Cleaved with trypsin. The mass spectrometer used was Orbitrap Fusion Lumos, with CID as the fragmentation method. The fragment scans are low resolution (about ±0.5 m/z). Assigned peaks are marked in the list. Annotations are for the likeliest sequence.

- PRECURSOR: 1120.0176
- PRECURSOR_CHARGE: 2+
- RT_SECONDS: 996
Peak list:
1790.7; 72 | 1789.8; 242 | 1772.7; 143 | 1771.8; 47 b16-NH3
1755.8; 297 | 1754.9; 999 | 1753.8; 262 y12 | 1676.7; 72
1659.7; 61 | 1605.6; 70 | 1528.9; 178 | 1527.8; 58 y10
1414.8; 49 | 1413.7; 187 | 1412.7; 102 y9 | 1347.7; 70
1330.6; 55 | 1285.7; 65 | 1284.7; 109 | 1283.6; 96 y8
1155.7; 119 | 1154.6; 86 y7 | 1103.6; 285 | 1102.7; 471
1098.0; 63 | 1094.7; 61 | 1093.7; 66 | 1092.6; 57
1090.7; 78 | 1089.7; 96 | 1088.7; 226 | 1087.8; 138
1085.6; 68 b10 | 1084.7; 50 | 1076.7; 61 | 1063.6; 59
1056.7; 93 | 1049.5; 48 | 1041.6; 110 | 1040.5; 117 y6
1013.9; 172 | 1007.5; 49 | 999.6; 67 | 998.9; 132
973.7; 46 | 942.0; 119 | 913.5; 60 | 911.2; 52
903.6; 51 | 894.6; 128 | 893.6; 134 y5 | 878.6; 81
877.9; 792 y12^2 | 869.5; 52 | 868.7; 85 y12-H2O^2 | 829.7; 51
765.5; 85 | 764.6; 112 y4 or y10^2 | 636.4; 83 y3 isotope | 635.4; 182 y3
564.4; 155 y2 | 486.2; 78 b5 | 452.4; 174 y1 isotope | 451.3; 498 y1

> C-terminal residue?
K = lysine.

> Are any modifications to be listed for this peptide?
Yes, it bears a TMTpro tag on K17.

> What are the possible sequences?
* NENGAPEDEENFEEAIK(tmtpro) (confident)

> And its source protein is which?
NEDD8-activating enzyme E1 regulatory subunit (NAE1, Q13564), residues 254 to 270.

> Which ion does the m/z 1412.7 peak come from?
m/z 1412.7 = y9; the last 9 residues (EENFEEAIK), charge 1+.

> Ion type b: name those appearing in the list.
b5 and b10.